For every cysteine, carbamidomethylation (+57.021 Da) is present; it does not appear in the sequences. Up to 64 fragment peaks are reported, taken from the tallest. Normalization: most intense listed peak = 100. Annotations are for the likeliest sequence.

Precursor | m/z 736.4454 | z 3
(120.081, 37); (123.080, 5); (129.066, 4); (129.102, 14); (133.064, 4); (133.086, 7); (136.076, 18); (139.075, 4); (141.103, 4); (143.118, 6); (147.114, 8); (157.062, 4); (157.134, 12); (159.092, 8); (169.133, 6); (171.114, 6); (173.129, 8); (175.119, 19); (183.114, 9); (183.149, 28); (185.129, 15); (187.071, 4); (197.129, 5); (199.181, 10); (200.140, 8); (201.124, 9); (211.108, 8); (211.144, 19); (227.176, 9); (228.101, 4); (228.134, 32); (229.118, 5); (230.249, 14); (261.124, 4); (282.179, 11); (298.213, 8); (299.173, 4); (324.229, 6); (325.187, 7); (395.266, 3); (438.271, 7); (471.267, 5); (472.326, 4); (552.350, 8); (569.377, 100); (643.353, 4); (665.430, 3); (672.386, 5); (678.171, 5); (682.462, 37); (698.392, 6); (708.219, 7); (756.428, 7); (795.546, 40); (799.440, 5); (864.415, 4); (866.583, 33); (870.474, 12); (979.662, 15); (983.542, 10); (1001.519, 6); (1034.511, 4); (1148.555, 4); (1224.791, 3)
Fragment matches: y1 175.119, y4 472.326, y5 569.377, y6 682.462, y7 795.546, y8 866.583, y9 979.662, b2 228.134, b3 325.187, b4 438.271, b6 698.392, b7 799.440, b8 870.474, y5-NH3 552.350, y6-NH3 665.430, b2-NH3 211.108, a2 200.140, int(AL-CO) 157.134, int(LS-CO) 173.129, int(LS-H2O) 183.114, int(PI-CO) 183.149, int(AL) 185.129, int(IL-CO) 199.181, int(LS) 201.124, int(PI) 211.144, int(IL) 227.176, int(PLA) 282.179, int(LAL) 298.213, int(PIL) 324.229, int(ALIP) 395.266, int(PILM[Oxidation]) 471.267, int(PILM[Oxidation]TA) 643.353
Matches:
#1 LNPILM[Oxidation]TALSSALALIPLALR, 99%
PTMs: oxidation on M6 | Chemical formula: C101H179N25O27S | Theoretical neutral mass: 2206.3123 Da | Error: +0.9 ppm | Intensity explained: 69% | Backbone bonds with an ion: 13 of 20 | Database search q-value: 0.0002 | Precursor neutral mass: 2206.314 Da | Order taken from the database: L1-N2, L5-M6, L9-A12, L18-L20

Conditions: Digestion of the proteins employed trypsin. Spectra were recorded on Q Exactive HF using HCD fragmentation.